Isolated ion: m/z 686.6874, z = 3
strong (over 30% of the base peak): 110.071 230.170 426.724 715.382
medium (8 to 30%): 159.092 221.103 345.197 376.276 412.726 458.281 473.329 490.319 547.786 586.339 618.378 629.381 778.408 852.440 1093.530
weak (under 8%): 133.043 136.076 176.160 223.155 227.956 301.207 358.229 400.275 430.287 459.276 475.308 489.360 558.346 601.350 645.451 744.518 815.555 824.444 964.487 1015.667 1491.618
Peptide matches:
1) [TMT6plex]-DLQEHIEWC[Carbamidomethyl]QNK[TMT6plex]	99%
Modified residues: a TMT 6/10/11-plex tag on the N-terminus, carbamidomethylation on C9 and a TMT 6/10/11-plex tag on K12; Calculated mass: 2057.0406 Da; Error: -0.1 ppm; Cleavages seen: 11 of 11; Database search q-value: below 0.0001; Protein's organism: Drosophila melanogaster; Stretches of unproven order: none
Peaks accounted for: {"imm. H": 110.071, "b4": 715.382, "whole tag": 230.170, "b5 2+": 426.724, "b3": 586.339, "y1": 376.276, "y2": 490.319, "y4": 778.408, "b1": 345.197, "b5": 852.440, "y3": 618.378, "b2": 458.281, "y6": 1093.530, "imm. W": 159.092, "b7 2+": 547.786, "y5": 964.487, "a5": 824.444, "y3-NH3": 601.350, "a3": 558.346, "imm. C(cam)": 133.043, "a2": 430.287}

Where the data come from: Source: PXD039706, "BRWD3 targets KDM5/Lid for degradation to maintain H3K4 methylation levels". The sample under study is from Drosophila melanogaster. Conditions of this sample: material: embryos; time: 18-24 h after egg laying; extract: anti-HA immunoprecipitation; mixed conditions: BRWD3-HA IP and Oregon-R control IP, 3 replicates each. Cleaved with trypsin. Note that the data were acquired on Orbitrap Fusion with HCD fragmentation.